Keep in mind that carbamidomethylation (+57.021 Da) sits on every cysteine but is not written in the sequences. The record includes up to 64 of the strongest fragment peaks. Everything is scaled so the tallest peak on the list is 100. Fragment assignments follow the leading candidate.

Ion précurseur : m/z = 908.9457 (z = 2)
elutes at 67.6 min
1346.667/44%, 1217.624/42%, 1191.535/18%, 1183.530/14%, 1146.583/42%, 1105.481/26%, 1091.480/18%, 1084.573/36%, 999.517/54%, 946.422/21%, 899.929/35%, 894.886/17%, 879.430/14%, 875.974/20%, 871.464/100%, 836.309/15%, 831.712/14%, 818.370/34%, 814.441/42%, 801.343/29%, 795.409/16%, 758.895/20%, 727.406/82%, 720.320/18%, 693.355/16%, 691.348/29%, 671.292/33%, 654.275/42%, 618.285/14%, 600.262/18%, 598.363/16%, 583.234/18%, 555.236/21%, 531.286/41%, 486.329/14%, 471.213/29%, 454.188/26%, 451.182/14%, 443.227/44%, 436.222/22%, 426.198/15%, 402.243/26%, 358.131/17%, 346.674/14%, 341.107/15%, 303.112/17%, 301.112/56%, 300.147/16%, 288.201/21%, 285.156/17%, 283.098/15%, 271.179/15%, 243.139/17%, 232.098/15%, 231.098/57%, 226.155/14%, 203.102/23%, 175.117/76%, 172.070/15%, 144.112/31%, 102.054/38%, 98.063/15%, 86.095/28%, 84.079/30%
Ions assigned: 175.12: y1 +R | 288.20: y2 +L | 402.24: y3 +N | 531.29: y4 +E | 727.41: y6 +PV | 814.44: y7 +S | 871.46: y8 +G | 999.52: y9 +Q | 1146.58: y10 +F | 1217.62: y11 +A | 1346.67: y12 +E | 758.90: y14^2+ +GI | 172.07: b2 +NG | 301.11: b3 +E | 358.13: b4 +G | 471.21: b5 +I | 600.26: b6 +E | 671.29: b7 +A | 818.37: b8 +F | 946.42: b9 +Q | 271.18: y2-NH3 | 283.10: b3-H2O | 341.11: b4-NH3 | 454.19: b5-NH3 | 583.23: b6-NH3 | 654.28: b7-NH3 | 801.34: b8-NH3 | 899.93: parent-H2O^2+ | 86.10: immonium L/I | 102.05: immonium E
Candidate peptides:
* NGEGIEAFQGSPVENLR	99%
Mass error: +0.9 ppm; Explained intensity: 61%; Order not shown by the fragments: N1-G2, P12-V13

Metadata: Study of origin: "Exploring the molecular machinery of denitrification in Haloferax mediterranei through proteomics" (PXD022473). The sample derives from Haloferax mediterranei ATCC 33500. Sample conditions: strain: R-4 (ATCC 33500); material: membrane fraction (detergent micelles); genotype: wild type; treatment: anaerobic with 50 mM nitrate (denitrifying); time: 6 days anaerobic incubation; medium: 20% salt water with 0.5% yeast extract; extract: Triton X-100 solubilised membrane proteins; method: reversed-phase peptide LC, positive ESI QTOF, Auto MS/MS. Proteolysis was carried out with trypsin. How were the ions fragmented? By CID.